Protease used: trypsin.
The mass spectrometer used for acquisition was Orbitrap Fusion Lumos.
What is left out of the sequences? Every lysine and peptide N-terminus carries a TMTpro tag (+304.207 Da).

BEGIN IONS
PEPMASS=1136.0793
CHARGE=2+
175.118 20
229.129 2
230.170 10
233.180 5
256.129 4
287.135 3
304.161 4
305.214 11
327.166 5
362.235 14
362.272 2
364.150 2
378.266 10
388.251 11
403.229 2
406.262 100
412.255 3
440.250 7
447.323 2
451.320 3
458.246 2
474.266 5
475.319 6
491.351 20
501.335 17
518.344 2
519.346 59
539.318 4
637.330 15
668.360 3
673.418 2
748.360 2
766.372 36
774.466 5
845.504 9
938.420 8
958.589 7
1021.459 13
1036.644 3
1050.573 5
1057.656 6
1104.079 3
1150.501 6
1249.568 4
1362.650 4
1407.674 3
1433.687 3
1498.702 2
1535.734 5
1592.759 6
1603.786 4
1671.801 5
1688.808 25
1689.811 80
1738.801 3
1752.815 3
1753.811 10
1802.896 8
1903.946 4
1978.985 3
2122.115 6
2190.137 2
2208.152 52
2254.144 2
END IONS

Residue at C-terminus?
Arginine, written R.

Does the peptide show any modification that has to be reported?
Yes; oxidation on M10.

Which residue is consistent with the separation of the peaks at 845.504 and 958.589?
The gap equals 113.085 and corresponds to leucine or isoleucine (L/I), which has a residue mass of 113.084.

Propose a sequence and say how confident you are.
TIPGTALVEM(+15.99)GDEYAVER
Reliability: firm

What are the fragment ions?
y1 175.118, PGT internal 256.129, y2-NH3 287.135, y2 304.161, intact tag 305.214, PGTA internal 327.166, EYA internal 364.150, a1 378.266, y3 403.229, b1 406.262, PGTAL internal 440.250, y4 474.266, a2 491.351, b2-H2O 501.335, b2 519.346, PGTALV internal 539.318, y5 637.330, b4 673.418, y6-H2O 748.360, y6 766.372, b5 774.466, b6 845.504, y8 938.420, b7 958.589, y9-CH4SO 1021.459, b8 1057.656, precursor-CH4SO^2 1104.079, y10-CH4SO 1150.501, y11-CH4SO 1249.568, y12-CH4SO 1362.650, y13-CH4SO 1433.687, y16-CH4SO 1688.808, y16 1752.815

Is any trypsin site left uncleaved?
None were missed.

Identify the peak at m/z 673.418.
m/z 673.418 is identified as b4, representing the first 4 residues (TIPG), charge 1+.